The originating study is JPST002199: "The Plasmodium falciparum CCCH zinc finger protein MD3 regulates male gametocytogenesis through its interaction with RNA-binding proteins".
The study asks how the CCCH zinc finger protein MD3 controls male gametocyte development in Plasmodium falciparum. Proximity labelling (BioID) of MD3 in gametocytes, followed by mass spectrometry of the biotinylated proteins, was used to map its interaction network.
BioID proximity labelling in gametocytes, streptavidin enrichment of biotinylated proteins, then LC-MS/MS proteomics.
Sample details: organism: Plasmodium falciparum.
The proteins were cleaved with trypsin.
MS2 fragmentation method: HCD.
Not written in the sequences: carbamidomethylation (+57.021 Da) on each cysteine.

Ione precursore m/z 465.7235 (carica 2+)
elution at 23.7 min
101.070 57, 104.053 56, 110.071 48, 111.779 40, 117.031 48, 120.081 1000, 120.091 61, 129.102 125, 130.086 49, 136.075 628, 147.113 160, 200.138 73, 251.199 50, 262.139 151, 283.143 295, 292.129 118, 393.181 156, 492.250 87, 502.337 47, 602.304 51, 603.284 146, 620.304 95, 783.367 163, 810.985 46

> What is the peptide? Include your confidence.
#1 FYQVMDK (prob. 99%)

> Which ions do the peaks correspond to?
147.11 y1
262.14 y2
393.18 y3
492.25 y4
620.30 y5
783.37 y6
129.10 y1-18
130.09 y1-17
602.30 y5-18
603.28 y5-17
283.14 a2
292.13 YQ internal
101.07 immonium Q
104.05 immonium M
120.08 immonium F
136.08 immonium Y

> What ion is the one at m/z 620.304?
The ion y5 gives the peak at m/z 620.304; it corresponds to the last 5 residues (QVMDK), charge 1+.

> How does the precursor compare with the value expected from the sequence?
m/z calculated: 465.7231. Resulting error: +0.8 ppm.

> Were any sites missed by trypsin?
It has none.

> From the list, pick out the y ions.
y1, y2, y3, y4, y5 and y6.